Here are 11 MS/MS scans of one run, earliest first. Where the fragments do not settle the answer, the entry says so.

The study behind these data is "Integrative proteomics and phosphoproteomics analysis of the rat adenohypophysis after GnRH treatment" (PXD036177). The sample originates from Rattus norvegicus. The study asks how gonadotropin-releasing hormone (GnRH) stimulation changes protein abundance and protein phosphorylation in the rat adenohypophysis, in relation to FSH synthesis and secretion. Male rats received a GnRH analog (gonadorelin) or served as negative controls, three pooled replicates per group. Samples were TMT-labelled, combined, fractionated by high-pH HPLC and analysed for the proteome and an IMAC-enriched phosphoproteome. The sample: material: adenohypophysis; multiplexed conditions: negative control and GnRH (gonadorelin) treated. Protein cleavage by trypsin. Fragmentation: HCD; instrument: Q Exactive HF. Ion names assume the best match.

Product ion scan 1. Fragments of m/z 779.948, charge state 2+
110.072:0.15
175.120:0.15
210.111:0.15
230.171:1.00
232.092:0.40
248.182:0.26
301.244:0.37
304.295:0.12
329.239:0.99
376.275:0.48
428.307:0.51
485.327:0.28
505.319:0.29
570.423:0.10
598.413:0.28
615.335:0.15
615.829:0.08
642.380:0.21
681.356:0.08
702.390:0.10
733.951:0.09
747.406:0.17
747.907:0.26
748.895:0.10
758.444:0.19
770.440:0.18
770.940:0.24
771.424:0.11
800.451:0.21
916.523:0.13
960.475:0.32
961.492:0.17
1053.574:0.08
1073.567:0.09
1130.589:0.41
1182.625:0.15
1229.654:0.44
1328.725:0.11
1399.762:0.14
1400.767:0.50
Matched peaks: Imm-H 110.07 | whole tag 230.17 | a1 301.24 | b1 329.24 | y1 376.28 | b2 428.31 | b3 485.33 | y2 505.32 | b4 598.41 | y9^2 615.34 | y3 642.38 | b5 758.44 | prec-H2O^2 770.44 | prec-NH3^2 770.94 | y5 800.45 | b7 916.52 | y6 960.48 | b8 1053.57 | y7 1073.57 | y8 1130.59 | b9 1182.63 | y9 1229.65
Candidate: [TMT6plex]-VVGIC[Carbamidomethyl]GTHEK[TMT6plex] as its M+1 isotope, 0.99

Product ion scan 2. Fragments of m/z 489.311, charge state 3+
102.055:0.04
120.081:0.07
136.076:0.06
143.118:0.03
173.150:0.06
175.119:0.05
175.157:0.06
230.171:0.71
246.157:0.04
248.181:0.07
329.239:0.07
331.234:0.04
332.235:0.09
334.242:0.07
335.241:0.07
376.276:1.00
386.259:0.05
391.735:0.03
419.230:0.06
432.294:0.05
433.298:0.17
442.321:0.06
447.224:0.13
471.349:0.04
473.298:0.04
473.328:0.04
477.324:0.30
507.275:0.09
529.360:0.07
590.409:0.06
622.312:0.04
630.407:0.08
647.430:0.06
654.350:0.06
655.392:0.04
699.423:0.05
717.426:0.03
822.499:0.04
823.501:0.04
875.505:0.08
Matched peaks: whole tag 230.17 | b1 329.24 | y1 376.28 | b2 442.32 | y2 477.32 | b3 529.36 | y3 590.41 | b4 630.41 | y4 647.43 | b5-H2O 699.42 | b7 875.51
Candidate: [TMT6plex]-VLSTSTGLTK[TMT6plex] as its M+1 isotope, 0.99

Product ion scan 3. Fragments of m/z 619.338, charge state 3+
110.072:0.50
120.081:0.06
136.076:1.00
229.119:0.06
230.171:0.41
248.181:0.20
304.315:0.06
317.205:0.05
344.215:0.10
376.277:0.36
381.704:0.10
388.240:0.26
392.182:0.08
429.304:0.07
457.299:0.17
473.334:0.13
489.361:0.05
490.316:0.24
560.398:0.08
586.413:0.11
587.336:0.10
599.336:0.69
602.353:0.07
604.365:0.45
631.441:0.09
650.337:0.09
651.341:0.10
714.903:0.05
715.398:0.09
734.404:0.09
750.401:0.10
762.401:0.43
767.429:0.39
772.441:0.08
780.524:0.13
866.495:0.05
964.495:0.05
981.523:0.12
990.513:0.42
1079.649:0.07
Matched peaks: Imm-Y 136.08 | internal LD 229.12 | whole tag 230.17 | b1 317.21 | y1 376.28 | b2 388.24 | internal YLD 392.18 | a3 457.30 | y2 490.32 | y3-NH3 587.34 | b4 599.34 | y3 604.37 | a5 734.40 | y4-NH3 750.40 | b5 762.40 | y4 767.43 | y5 866.50 | y6-NH3 964.50 | y6 981.52 | b7 990.51
Candidate: [TMT6plex]-SAPNYLDVYNNK[TMT6plex], 0.99

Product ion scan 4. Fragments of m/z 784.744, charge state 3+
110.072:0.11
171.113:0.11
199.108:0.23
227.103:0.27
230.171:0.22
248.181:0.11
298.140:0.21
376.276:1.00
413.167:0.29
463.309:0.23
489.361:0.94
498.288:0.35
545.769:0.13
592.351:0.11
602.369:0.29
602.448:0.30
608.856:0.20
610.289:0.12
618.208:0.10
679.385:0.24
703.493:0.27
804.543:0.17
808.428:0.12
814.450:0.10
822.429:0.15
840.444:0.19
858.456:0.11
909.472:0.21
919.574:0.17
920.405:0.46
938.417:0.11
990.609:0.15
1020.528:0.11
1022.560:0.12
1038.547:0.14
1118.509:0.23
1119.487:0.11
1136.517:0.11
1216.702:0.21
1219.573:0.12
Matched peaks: internal TP-CO 171.11 | internal TP 199.11 | internal PE 227.10 | whole tag 230.17 | internal PEA 298.14 | y1 376.28 | internal PEAD 413.17 | y2 489.36 | b3-H3PO4 498.29 | y3 602.45 | y9^2 608.86 | y4 703.49 | y5 804.54 | b7-H3PO4 840.44 | y6 919.57 | b7-H2O 920.41 | b7 938.42 | y7 990.61 | b9-H3PO4 1038.55 | b9-H2O 1118.51 | b9-NH3 1119.49 | b9 1136.52 | y9 1216.70
Candidate: [TMT6plex]-QAS[Phospho]PSGTPTPEADTTLLK[TMT6plex], 0.95

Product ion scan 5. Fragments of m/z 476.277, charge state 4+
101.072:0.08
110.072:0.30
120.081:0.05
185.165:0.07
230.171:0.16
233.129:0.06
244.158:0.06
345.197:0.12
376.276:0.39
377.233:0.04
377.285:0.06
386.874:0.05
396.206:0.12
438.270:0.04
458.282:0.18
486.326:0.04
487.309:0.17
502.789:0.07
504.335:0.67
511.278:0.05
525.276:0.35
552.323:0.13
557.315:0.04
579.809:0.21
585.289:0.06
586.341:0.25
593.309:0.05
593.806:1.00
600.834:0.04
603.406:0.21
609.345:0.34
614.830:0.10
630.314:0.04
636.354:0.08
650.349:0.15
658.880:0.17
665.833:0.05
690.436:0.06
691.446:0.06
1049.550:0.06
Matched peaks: Imm-Q 101.07 | Imm-H 110.07 | whole tag 230.17 | y2-NH3^2 244.16 | b1 345.20 | y1 376.28 | b2 458.28 | y2-H2O 486.33 | y2-NH3 487.31 | y6^2 502.79 | y2 504.34 | y7^2 552.32 | b8-NH3^2 585.29 | b3 586.34 | b8^2 593.81 | y8-NH3^2 600.83 | y3 603.41 | y8^2 609.35 | b9^2 650.35 | y9^2 658.88 | b7 1049.55
Candidate: [TMT6plex]-DLQVNVEHLVQK[TMT6plex], carrying a sodium ion in place of a proton (+21.982 Da) at an undetermined site, 0.90

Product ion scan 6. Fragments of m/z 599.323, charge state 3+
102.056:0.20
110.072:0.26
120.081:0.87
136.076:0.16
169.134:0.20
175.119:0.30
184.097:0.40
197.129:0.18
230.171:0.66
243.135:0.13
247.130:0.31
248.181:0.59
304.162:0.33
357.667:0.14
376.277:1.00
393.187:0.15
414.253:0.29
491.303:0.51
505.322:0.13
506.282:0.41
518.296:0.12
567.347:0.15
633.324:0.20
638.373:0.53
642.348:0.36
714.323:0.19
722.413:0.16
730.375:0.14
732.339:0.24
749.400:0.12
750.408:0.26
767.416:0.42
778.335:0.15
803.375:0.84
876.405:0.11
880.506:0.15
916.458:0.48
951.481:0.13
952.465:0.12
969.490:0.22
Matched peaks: Imm-E 102.06 | Imm-F 120.08 | whole tag 230.17 | internal LE 243.14 | y1 376.28 | y2 491.30 | y3 638.37 | b5-H2O 714.32 | b5 732.34 | y4-H2O 749.40 | y4 767.42 | b6 803.38 | y5 880.51 | b7 916.46
Candidate: [TMT6plex]-DNN[Deamidated]GTALLEFDK[TMT6plex], 0.85; [TMT6plex]-DN[Deamidated]NGTALLEFDK[TMT6plex], 0.10
Positional isomers that this scan does not fully resolve.

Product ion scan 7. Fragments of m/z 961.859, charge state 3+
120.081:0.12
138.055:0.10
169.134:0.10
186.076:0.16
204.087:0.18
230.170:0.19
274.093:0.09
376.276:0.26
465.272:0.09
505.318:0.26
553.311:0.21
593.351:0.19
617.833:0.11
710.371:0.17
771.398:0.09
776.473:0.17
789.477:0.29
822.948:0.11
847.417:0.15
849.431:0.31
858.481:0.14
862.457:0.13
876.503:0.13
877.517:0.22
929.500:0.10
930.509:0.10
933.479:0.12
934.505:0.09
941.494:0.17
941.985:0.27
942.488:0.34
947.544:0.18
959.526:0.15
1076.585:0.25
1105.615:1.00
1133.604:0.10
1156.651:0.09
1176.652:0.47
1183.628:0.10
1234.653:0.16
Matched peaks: whole tag 230.17 | y1 376.28 | y2 505.32 | b3 593.35 | y5 776.47 | b5 789.48 | b6 876.50 | y6 877.52 | b7 947.54 | b8 1076.59 | a9 1105.62 | b9 1133.60 | b10 1234.65
Candidate: [TMT6plex]-YLSPVSAEGTQGGTIAPM[Oxidation]TGTIEK[TMT6plex] as its M+1 isotope, 0.75; [TMT6plex]-YLSPVSAEGTQGGTIAP[Oxidation]MTGTIEK[TMT6plex] as its M+1 isotope, 0.15
Positional isomers that this scan does not fully resolve.

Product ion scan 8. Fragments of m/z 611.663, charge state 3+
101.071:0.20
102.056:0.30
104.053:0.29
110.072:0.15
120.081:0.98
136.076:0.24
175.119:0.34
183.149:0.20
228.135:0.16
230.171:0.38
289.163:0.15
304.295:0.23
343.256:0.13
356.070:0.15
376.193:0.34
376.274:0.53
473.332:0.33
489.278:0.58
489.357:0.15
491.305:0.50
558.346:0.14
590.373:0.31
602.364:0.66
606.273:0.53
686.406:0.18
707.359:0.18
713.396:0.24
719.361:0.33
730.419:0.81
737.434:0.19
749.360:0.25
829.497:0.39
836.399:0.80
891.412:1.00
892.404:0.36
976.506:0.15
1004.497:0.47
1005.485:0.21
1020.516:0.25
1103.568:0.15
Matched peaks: Imm-Q 101.07 | y1 175.12 | internal VQ 228.14 | whole tag 230.17 | y2 289.16 | y3 376.19 | y4 489.28 | y9-H2O^2 491.31 | y5 602.36 | b3 606.27 | y6-NH3 713.40 | b4 719.36 | y6 730.42 | y7 829.50 | b6 891.41 | a7 976.51 | b7 1004.50 | b8 1103.57
Candidate: [TMT6plex]-DTC[Carbamidomethyl]LN[Deamidated]GLVQLLSNR, 0.95

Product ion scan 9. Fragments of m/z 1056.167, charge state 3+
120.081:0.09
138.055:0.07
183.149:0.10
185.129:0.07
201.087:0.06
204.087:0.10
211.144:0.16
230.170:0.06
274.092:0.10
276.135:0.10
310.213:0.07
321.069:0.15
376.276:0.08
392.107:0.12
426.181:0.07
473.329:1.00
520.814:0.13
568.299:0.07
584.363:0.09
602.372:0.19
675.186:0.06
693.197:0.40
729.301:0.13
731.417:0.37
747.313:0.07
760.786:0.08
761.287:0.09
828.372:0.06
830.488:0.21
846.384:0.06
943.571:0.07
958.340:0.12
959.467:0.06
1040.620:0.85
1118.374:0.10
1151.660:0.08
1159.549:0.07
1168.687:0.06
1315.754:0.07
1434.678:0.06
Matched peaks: Imm-F 120.08 | internal PL-CO 183.15 | internal LA 185.13 | internal AE 201.09 | internal PL 211.14 | whole tag 230.17 | internal FQ 276.14 | internal PLV 310.21 | b2 321.07 | y1 376.28 | b3 392.11 | internal PPAC[Carbamidomethyl] 426.18 | y2 473.33 | y7^2 520.81 | internal PLVEE 568.30 | y3-H2O 584.36 | y3 602.37 | b6-H2O 675.19 | b6 693.20 | y4 731.42 | y5 830.49 | y6 943.57 | b9 958.34 | y7 1040.62 | b10 1118.37 | y8-NH3 1151.66 | y8 1168.69 | y9 1315.75
Candidate: C[Carbamidomethyl]C[Carbamidomethyl]AEGDPPAC[Carbamidomethyl]YGTVLAEFQPLVEEPK[TMT6plex], 0.99

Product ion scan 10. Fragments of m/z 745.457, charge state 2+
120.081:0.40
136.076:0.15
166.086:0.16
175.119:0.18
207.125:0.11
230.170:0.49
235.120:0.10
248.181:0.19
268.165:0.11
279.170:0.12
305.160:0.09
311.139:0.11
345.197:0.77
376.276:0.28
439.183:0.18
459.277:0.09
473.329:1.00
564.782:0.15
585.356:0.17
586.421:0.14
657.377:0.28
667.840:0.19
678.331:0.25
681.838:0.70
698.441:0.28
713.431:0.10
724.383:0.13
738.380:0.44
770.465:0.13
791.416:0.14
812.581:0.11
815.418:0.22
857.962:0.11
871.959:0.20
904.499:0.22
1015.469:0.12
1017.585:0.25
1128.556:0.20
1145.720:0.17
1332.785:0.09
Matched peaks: Imm-F 120.08 | whole tag 230.17 | b1 345.20 | y1 376.28 | y2 473.33 | b4 678.33 | b5 791.42 | y5 812.58 | b6 904.50 | b7 1017.59 | y8 1145.72
Candidate: [TMT6plex]-N[Deamidated]AFDLLLPK[TMT6plex], 0.99

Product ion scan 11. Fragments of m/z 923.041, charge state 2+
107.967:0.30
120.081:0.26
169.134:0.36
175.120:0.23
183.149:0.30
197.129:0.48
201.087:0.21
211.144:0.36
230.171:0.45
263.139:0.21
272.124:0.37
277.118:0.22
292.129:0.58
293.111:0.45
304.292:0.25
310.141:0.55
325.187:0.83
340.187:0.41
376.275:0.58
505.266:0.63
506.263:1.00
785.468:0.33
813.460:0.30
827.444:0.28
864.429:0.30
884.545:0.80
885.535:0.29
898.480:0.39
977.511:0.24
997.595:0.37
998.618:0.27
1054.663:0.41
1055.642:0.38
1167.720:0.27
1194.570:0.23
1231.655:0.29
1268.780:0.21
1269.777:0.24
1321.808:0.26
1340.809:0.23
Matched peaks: whole tag 230.17 | y2-H2O 292.13 | y2-NH3 293.11 | y2 310.14 | internal PVQ 325.19 | y4 506.26 | b6 785.47 | b7 884.55 | b9 1054.66 | b10 1167.72 | b11 1268.78 | b11 M+1 1269.78 | b12-H2O 1321.81
Candidate: [TMT6plex]-QLGSLGVLGITAPVQY, 0.85